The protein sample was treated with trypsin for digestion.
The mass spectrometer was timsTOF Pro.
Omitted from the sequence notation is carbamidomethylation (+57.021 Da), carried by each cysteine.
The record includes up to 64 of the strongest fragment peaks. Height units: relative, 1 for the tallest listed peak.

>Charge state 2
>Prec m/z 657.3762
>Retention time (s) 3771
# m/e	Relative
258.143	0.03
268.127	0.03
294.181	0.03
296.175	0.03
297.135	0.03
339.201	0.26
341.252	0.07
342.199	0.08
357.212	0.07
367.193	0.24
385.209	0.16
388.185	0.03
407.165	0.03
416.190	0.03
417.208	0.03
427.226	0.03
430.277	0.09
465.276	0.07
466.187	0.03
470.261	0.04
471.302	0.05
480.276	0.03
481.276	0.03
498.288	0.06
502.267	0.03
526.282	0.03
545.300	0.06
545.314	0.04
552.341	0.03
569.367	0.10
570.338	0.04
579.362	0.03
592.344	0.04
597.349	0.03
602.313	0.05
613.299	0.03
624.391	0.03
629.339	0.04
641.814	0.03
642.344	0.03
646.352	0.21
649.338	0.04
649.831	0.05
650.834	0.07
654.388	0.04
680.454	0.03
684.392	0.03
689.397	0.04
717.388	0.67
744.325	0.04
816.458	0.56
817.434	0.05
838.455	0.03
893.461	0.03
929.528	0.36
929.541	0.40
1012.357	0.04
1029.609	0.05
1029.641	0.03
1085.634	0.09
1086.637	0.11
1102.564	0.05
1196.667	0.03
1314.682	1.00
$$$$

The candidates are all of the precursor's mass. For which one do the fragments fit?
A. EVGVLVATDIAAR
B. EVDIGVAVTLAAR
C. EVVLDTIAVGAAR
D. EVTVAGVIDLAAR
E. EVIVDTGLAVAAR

A - EVGVLVATDIAAR. Matched b and y ion counts: 10 for A, 2 for B, 1 for C, 3 for D and 2 for E.

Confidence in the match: 99%
Ions assigned: {"430.277": "y4", "545.300": "y5", "646.352": "y6", "717.388": "y7", "816.458": "y8", "929.541": "y9", "465.276": "y9++", "1085.634": "y11", "385.209": "b4", "498.288": "b5", "268.127": "b3-H2O", "367.193": "b4-H2O", "480.276": "b5-H2O", "258.143": "a3", "357.212": "a4", "1086.637": "y11 isotope"}